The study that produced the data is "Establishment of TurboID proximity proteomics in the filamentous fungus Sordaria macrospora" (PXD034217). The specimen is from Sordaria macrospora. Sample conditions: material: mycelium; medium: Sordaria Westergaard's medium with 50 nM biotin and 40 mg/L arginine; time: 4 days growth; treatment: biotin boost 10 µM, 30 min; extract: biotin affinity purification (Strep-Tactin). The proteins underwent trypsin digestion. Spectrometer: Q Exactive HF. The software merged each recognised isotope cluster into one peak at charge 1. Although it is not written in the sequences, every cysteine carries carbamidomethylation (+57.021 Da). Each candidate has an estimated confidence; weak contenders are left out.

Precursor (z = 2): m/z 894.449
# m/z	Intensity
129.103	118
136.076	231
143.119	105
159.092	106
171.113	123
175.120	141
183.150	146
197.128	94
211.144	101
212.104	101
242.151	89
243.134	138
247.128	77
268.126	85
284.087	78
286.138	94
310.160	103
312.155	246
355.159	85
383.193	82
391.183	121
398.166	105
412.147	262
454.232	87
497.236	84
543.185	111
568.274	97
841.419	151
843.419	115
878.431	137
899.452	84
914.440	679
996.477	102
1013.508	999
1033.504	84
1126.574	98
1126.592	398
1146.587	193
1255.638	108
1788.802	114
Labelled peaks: internal-VA-CO 143.119 | internal-VA 171.113 | b2+ 212.104 | internal-AGL 242.151 | internal-IE 243.134 | y2+ 247.128 | y3-H2O+ 286.138 | internal-PGEV 383.193 | b4+ 398.166 | internal-PGEVA 454.232 | b5+ 497.236 | b6+ 568.274 | b9+ 914.440 | b10-NH3+ 996.477 | b10+ 1013.508 | b11+ 1126.592 | b12+ 1255.638
Putative IDs:
#1 NPGEVAFQAVIESAAGLD | 99%
Chemical formula: C78H122N20O28; Matched intensity: 54%; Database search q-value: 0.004; Protein match: Hsp90 chaperone protein kinase-targeting subunit (SMACR_01906, A0A8S8ZTC9); Location: 84-101; Species: Sordaria macrospora; Observed mass: 1786.883 Da; Peptide ends: one end was not made by the enzyme